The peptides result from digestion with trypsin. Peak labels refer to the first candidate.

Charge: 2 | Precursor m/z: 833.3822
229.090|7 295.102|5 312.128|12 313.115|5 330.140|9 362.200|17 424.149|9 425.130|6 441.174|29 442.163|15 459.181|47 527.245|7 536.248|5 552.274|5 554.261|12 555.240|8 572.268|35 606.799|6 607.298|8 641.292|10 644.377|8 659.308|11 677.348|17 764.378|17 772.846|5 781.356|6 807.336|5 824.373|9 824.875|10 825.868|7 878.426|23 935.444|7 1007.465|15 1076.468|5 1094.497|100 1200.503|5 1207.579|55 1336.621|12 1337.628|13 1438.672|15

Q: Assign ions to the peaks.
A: 229.090 is b2; 312.128 is b3-H2O; 313.115 is b3-NH3; 330.140 is b3; 362.200 is y3; 441.174 is b4-H2O; 442.163 is b4-NH3; 459.181 is b4; 554.261 is b5-H2O; 555.240 is b5-NH3; 572.268 is b5; 641.292 is b6-H2O; 659.308 is b6; 677.348 is y6; 764.378 is y7; 824.373 is precursor-H2O++; 824.875 is precursor-NH3++; 878.426 is y8; 1007.465 is y9; 1094.497 is y10; 1207.579 is y11; 1336.621 is y12; 1337.628 is y12 M+1

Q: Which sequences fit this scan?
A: NNTEISENSSDLSQK
Probability correct: 0.99
Alternatives: -

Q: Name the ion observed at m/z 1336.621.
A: The ion y12 accounts for m/z 1336.621: the last 12 residues (EISENSSDLSQK), charge 1+.